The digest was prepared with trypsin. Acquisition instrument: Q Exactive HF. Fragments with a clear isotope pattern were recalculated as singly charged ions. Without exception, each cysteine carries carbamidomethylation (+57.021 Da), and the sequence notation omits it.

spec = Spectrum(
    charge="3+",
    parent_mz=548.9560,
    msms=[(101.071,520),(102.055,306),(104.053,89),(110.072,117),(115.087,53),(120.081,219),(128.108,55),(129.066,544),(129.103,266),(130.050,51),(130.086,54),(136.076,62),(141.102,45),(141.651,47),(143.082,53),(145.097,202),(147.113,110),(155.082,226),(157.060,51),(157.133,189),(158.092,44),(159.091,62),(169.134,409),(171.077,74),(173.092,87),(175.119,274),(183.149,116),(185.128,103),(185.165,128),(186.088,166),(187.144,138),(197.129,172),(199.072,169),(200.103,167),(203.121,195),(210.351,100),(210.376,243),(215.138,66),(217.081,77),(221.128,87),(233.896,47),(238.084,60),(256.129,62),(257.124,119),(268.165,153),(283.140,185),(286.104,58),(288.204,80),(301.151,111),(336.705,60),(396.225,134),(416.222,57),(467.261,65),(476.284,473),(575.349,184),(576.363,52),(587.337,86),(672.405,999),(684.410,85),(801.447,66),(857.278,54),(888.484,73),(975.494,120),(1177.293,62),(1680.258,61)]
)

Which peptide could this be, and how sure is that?
GAATLAGQSSEPVSTLR (99%)

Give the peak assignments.
672.405: y6, 129.066: b2, 101.071: a2, 476.284: y4, 169.134: int. PV-CO, 102.055: imm(E), 175.119: y1, 155.082: int. AT-H2O, 145.097: int. AT-CO, 157.133: int. LA-CO, 283.140: b4-H2O, 575.349: y5, 197.129: int. PV, 199.072: int. SE-H2O, 200.103: b3, 186.088: int. GQ, 187.144: int. TL-CO, 396.225: b5-H2O, 257.124: int. AGQ, 301.151: b4, 185.128: int. LA, 173.092: int. AT, 288.204: y2, 217.081: int. SE, 888.484: y8, 801.447: y7, 215.138: int. TL, 467.261: b6-H2O, 336.705: y6 2+, 143.082: int. AA, 115.087: int. AA-CO, 158.092: y1-NH3

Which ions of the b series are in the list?
b2, b3 and b4.

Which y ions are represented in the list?
y1, y2, y4, y5, y6, y7 and y8.

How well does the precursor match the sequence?
Calc. m/z 548.9566, error -1.0 ppm.